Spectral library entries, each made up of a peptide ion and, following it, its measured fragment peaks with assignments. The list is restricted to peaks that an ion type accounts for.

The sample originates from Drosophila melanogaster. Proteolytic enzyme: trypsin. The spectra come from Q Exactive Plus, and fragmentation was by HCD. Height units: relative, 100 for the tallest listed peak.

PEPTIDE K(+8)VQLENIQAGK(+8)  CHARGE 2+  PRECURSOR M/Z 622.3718
137.117=100 <y1-H2O>
1008.557=39 <y9>
212.149=27 <y2>
880.498=27 <y8>
283.186=25 <y3>
613.362=24 <precursor-H2O++>
1107.625=23 <y10>
86.097=17 <Imm-L/I>
767.415=16 <y7>
991.531=15 <y9-NH3>
155.127=14 <y1>
236.185=13 <b2>
411.245=11 <y4>
364.244=10 <b3>
638.372=10 <y6>
833.499=10 <b7>
495.777=9 <y9-H2O++>
101.072=8 <Imm-Q>
961.557=8 <b8>
1032.598=7 <b9>
Conf.: almost certain, 99%

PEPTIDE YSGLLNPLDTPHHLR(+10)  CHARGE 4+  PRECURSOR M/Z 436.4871
548.301=100 <y9++>
136.076=89 <Imm-Y>
365.870=52 <y9+++>
669.383=50 <y5>
499.774=37 <y8++>
393.214=34 <a4>
885.457=31 <y7>
335.195=31 <y5++>
290.114=28 <b3-H2O>
443.234=28 <y7++>
421.208=26 <b4>
185.128=25 <y1>
308.124=25 <b3>
235.119=24 <int PH>
258.145=21 <int SGL>
417.258=21 <y3-H2O>
298.212=20 <y2>
539.295=19 <y9-H2O++>
770.430=19 <y6>
385.719=17 <y6++>
434.227=17 <y7-H2O++>
371.228=16 <int SGLL>
Conf.: almost certain, 99%

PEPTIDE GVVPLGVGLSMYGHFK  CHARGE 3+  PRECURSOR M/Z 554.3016
703.369=100 <y13++>
129.103=98 <a2>
157.097=77 <b2>
183.150=69 <int PL-CO>
211.144=62 <int PL>
1039.504=56 <y9>
1195.594=50 <y11>
869.398=40 <y7>
469.249=40 <y13+++>
268.166=37 <int PLG>
120.081=35 <Imm-F>
651.326=34 <y5>
136.076=29 <Imm-Y>
256.166=27 <b3>
367.235=26 <int VPLG>
488.262=24 <y4>
753.399=24 <y14++ iso1>
598.301=20 <y11++>
752.903=19 <y14++>
782.366=18 <y6>
654.843=18 <y12++>
294.182=18 <y2>
199.144=18 <int VV>
147.113=16 <y1>
197.129=15 <int VP>
424.256=12 <int PLGVG>
Conf.: almost certain, 99%